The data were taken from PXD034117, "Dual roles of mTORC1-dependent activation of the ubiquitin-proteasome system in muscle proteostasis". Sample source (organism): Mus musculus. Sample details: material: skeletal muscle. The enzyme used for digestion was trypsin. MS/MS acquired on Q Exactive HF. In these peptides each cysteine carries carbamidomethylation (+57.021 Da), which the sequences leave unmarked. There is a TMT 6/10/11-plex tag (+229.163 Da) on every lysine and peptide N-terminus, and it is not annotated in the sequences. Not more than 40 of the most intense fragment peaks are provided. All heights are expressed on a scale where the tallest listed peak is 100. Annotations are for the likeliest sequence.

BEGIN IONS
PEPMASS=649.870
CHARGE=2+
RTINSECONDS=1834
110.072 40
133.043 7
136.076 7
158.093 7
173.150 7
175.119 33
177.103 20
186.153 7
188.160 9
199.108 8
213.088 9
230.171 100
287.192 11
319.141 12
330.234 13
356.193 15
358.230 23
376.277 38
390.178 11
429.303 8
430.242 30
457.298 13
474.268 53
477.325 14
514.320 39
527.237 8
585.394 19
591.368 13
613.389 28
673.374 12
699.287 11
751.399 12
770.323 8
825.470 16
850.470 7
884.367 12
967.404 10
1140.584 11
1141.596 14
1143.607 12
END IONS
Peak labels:
230.17,tag ion
474.27,y4
514.32,b4
175.12,y1
613.39,b5
358.23,b2
585.39,a5
825.47,b7
356.19,y3-NH3
457.30,b3
330.23,a2
287.19,b1
429.30,a3
158.09,y1-NH3
What it could be:
1. GAVGVPDTPTR (confidence 0.99)
Theoretical neutral mass: 1297.7193 Da | Bonds covered: 7 of 10 | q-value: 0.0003 | Measured neutral mass: 1297.725 Da